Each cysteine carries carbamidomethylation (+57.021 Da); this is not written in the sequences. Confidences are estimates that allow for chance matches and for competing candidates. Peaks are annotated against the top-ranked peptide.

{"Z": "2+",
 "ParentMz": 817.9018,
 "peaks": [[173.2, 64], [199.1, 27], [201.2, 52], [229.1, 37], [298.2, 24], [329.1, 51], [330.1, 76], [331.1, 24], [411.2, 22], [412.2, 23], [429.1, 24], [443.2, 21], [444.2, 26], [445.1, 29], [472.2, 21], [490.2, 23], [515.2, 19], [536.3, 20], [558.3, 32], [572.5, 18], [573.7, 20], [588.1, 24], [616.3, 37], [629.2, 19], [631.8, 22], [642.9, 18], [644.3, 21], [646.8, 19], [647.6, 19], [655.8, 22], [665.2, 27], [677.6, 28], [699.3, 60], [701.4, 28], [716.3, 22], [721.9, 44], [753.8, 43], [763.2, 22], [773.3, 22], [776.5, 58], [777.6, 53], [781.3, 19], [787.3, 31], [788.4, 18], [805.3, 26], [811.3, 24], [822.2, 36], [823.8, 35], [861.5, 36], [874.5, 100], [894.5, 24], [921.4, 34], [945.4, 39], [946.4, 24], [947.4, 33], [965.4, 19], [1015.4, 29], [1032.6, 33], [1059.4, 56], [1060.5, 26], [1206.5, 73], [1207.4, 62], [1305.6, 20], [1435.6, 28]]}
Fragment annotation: 329.1 is y3, 515.2 is y4, 716.3 is y6, 787.3 is y7, 874.5 is y8, 945.4 is y9, 1059.4 is y10, 1206.5 is y11, 1305.6 is y12, 201.2 is b2, 330.1 is b3, 429.1 is b4, 699.3 is y6-NH3, 644.3 is y12-H2O^2, 411.2 is b4-H2O, 412.2 is b4-NH3, 558.3 is b5-H2O, 1015.4 is b10-H2O, 173.2 is a2, 788.4 is y7 13C, 946.4 is y9 13C, 1060.5 is y10 13C, 1207.4 is y11 13C
Putative IDs:
1) TVEVFNASANSWGPR | 99%
Mods: none
Elemental formula: C72H107N21O23
Mass error: +2.6 ppm
Intensity explained: 45%
Cleavages seen: 10 of 14
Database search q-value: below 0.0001
Precursor neutral mass: 1633.789 Da
Residues whose order the peaks leave open: T1-V2, N10-S11, G13-R15

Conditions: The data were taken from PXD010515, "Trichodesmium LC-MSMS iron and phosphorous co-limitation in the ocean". Organism(s): Trichodesmium erythraeum IMS101. Conditions of this sample: strain: IMS101. Proteins were subjected to digestion with trypsin. Instrument = Orbitrap Fusion. Expect fragment mass errors of up to 0.5 m/z.